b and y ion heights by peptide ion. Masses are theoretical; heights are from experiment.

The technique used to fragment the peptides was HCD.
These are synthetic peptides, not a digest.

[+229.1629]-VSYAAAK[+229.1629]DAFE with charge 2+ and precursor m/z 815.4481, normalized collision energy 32
[
329.239 ; intensité 36 "b1",
416.271 ; intensité 16 "b2",
575.355 ; intensité 16 "b7^2",
579.334 ; intensité 15 "b3",
632.869 ; intensité 100 "b8^2",
650.371 ; intensité 23 "b4",
668.387 ; intensité 37 "b9^2",
721.408 ; intensité 21 "b5",
741.922 ; intensité 41 "b10^2",
792.445 ; intensité 18 "b6",
838.451 ; intensité 14 "y5",
909.488 ; intensité 15 "y6",
980.525 ; intensité 25 "y7",
1051.562 ; intensité 24 "y8",
1214.625 ; intensité 15 "y9",
1301.657 ; intensité 50 "y10"
]

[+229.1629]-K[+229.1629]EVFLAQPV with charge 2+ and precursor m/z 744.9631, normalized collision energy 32
[
118.086 ; intensité 4 "y1",
215.139 ; intensité 91 "y2",
343.198 ; intensité 2 "y3",
481.807 ; intensité 21 "b4^2",
538.349 ; intensité 37 "b5^2",
573.868 ; intensité 61 "b6^2",
587.428 ; intensité 3 "b1",
637.897 ; intensité 100 "b7^2",
716.471 ; intensité 3 "b2",
815.539 ; intensité 4 "b3",
962.608 ; intensité 5 "b4",
1075.692 ; intensité 7 "b5",
1146.729 ; intensité 13 "b6",
1274.787 ; intensité 15 "b7"
]

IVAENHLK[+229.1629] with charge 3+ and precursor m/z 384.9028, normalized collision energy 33
[
213.160 ; intensité 12 "b2",
313.713 ; intensité 54 "y3^2",
370.734 ; intensité 35 "y4^2",
376.276 ; intensité 100 "y1",
435.256 ; intensité 13 "y5^2",
470.774 ; intensité 88 "y6^2",
489.360 ; intensité 100 "y2",
520.309 ; intensité 40 "y7^2",
626.419 ; intensité 18 "y3",
664.341 ; intensité 3 "b6",
740.462 ; intensité 8 "y4",
869.504 ; intensité 2 "y5"
]

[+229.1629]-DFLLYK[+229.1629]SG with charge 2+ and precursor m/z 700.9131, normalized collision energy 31
[
345.197 ; intensité 78 "b1",
492.266 ; intensité 37 "b2",
520.329 ; intensité 40 "y3",
605.350 ; intensité 61 "b3",
619.881 ; intensité 100 "b6^2",
663.397 ; intensité 49 "b7^2",
683.393 ; intensité 75 "y4",
718.434 ; intensité 71 "b4",
796.477 ; intensité 52 "y5",
881.497 ; intensité 25 "b5",
909.561 ; intensité 28 "y6",
1056.629 ; intensité 29 "y7"
]

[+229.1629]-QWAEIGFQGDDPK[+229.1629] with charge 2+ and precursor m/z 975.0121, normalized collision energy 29
[
358.229 ; intensité 9 "b1",
376.276 ; intensité 5 "y1",
473.328 ; intensité 100 "y2",
544.308 ; intensité 7 "b2",
588.355 ; intensité 14 "y3",
615.345 ; intensité 7 "b3",
744.388 ; intensité 11 "b4",
760.404 ; intensité 5 "y5",
857.472 ; intensité 14 "b5",
914.493 ; intensité 2 "b6",
1061.562 ; intensité 5 "b7",
1092.552 ; intensité 9 "y8",
1189.620 ; intensité 5 "b8",
1205.636 ; intensité 5 "y9",
1334.679 ; intensité 2 "y10",
1361.669 ; intensité 11 "b10",
1405.716 ; intensité 5 "y11",
1476.696 ; intensité 57 "b11",
1591.795 ; intensité 5 "y12"
]

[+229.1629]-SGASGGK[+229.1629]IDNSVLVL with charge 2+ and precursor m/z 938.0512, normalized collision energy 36
[
231.170 ; intensité 13 "y2",
317.202 ; intensité 11 "b1",
374.224 ; intensité 7 "b2",
445.261 ; intensité 10 "b3",
502.300 ; intensité 16 "b7^2",
532.293 ; intensité 7 "b4",
558.843 ; intensité 9 "b8^2",
616.356 ; intensité 91 "b9^2",
646.336 ; intensité 4 "b6",
673.377 ; intensité 36 "b10^2",
716.893 ; intensité 100 "b11^2",
766.428 ; intensité 85 "b12^2",
822.970 ; intensité 71 "b13^2",
872.509 ; intensité 20 "y8",
1345.748 ; intensité 6 "b10"
]

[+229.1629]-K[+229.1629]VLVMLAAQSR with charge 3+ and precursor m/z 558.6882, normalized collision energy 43
[
175.119 ; intensité 41 "y1",
262.151 ; intensité 6 "y2",
294.218 ; intensité 53 "b1^2",
343.752 ; intensité 61 "b2^2",
390.210 ; intensité 9 "y3",
400.294 ; intensité 100 "b3^2",
449.828 ; intensité 83 "b4^2",
461.247 ; intensité 11 "y4",
515.348 ; intensité 87 "b5^2",
532.284 ; intensité 30 "y5",
571.890 ; intensité 42 "b6^2",
587.428 ; intensité 12 "b1",
607.409 ; intensité 25 "b7^2",
642.928 ; intensité 4 "b8^2",
645.368 ; intensité 26 "y6",
686.497 ; intensité 7 "b2",
776.408 ; intensité 32 "y7",
799.581 ; intensité 9 "b3",
875.477 ; intensité 21 "y8",
898.649 ; intensité 8 "b4",
988.561 ; intensité 13 "y9",
1087.629 ; intensité 11 "y10"
]

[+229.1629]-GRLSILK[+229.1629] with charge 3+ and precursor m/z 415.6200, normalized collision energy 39
[
222.150 ; intensité 28 "b2^2",
245.184 ; intensité 4 "y2^2",
278.692 ; intensité 5 "b3^2",
287.192 ; intensité 6 "b1",
322.208 ; intensité 19 "b4^2",
376.276 ; intensité 100 "y1",
378.750 ; intensité 7 "b5^2",
435.292 ; intensité 8 "b6^2",
489.360 ; intensité 91 "y2",
602.444 ; intensité 14 "y3",
689.476 ; intensité 11 "y4",
756.493 ; intensité 4 "b5",
802.560 ; intensité 7 "y5",
869.577 ; intensité 5 "b6"
]

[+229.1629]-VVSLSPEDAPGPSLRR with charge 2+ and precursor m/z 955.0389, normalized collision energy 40
[
175.119 ; intensité 61 "y1",
329.239 ; intensité 100 "b1",
331.220 ; intensité 2 "y2",
427.254 ; intensité 5 "y8^2",
428.307 ; intensité 55 "b2",
444.304 ; intensité 3 "y3",
515.339 ; intensité 74 "b3",
597.815 ; intensité 1 "y11^2",
628.423 ; intensité 38 "b4",
641.331 ; intensité 2 "y12^2",
715.455 ; intensité 49 "b5",
741.389 ; intensité 1 "y14^2",
782.463 ; intensité 10 "y7",
853.500 ; intensité 62 "y8",
867.983 ; intensité 6 "b15^2",
941.551 ; intensité 6 "b7",
968.527 ; intensité 5 "y9",
1056.578 ; intensité 52 "b8",
1097.570 ; intensité 2 "y10",
1127.615 ; intensité 11 "b9",
1194.623 ; intensité 8 "y11",
1281.655 ; intensité 7 "y12",
1378.742 ; intensité 1 "b12",
1394.739 ; intensité 2 "y13",
1465.774 ; intensité 2 "b13",
1481.771 ; intensité 3 "y14",
1578.858 ; intensité 2 "b14",
1580.839 ; intensité 3 "y15",
1734.959 ; intensité 5 "b15"
]